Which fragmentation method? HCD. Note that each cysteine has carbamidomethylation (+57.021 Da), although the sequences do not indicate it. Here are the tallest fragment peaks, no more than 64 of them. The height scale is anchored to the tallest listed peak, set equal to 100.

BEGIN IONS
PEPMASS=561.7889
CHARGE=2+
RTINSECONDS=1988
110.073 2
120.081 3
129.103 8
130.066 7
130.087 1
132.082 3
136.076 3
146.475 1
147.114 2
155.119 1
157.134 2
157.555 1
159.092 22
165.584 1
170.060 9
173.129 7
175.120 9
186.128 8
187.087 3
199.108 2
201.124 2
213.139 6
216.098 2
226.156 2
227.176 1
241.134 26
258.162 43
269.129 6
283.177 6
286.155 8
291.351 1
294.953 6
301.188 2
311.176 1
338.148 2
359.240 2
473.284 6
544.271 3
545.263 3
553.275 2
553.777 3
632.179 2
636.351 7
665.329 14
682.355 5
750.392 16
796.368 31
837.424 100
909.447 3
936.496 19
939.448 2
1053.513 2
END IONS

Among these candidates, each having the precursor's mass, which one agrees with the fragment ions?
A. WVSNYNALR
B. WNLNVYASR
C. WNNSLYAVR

The peptide is WVSNYNALR (A).

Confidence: 0.99
Marked peaks: 136.076 Imm-Y | 159.092 Imm-W | 175.120 y1 | 258.162 a2 | 286.155 b2 | 359.240 y3 | 473.284 y4 | 553.275 precursor-NH3(2+) | 636.351 y5 | 750.392 y6 | 837.424 y7 | 936.496 y8